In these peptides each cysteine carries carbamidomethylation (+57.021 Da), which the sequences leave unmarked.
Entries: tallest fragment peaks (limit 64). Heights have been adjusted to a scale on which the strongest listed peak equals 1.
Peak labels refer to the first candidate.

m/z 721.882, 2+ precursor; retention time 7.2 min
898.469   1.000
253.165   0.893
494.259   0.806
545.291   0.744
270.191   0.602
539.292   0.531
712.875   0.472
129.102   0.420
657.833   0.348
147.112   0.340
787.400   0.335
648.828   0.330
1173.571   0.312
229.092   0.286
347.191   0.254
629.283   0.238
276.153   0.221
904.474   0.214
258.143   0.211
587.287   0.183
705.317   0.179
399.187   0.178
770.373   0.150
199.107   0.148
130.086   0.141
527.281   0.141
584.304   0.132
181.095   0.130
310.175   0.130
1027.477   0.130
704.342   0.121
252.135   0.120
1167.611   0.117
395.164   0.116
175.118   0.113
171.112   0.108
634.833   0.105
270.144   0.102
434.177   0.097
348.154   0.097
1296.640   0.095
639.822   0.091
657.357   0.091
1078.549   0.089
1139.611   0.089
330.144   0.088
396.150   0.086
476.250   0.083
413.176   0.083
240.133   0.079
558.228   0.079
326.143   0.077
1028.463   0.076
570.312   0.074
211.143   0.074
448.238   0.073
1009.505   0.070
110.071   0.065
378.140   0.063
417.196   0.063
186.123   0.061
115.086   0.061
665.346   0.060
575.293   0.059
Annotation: 147.112 is y1 +K, 276.153 is y2 +E, 347.191 is y3 +A, 448.238 is y4 +T, 545.291 is y5 +P, 904.474 is y9, 1173.571 is y12 +PGD, 587.287 is y12^2, 665.346 is y13^2 +R, 270.191 is b2 +IR, 539.292 is b5 +PGD, 770.373 is b8 +SSG, 898.469 is b9 +K, 1167.611 is b12 +PTA, 584.304 is b12^2, 1296.640 is b13 +E, 648.828 is b13^2, 129.102 is y1-H2O, 130.086 is y1-NH3, 258.143 is y2-H2O, 527.281 is y5-H2O, 253.165 is b2-NH3, 1078.549 is b11-H2O, 639.822 is b13-H2O^2, 1139.611 is a12, 712.875 is p-H2O^2, 171.112 is PT-CO internal, 181.095 is PT-H2O internal, 186.123 is GK internal, 199.107 is PT internal, 252.135 is PTA-H2O internal, 270.144 is PTA internal, 399.187 is PTAE internal
Best hit: IRPGDSSGKPTAEK
How sure: 0.99
Could also be: none
Measured neutral mass: 1441.749 Da | Order not shown by the fragments: P3-D5, S6-G8

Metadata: Proteins were proteolysed with trypsin. Acquisition details: instrument Q Exactive HF, fragmentation HCD.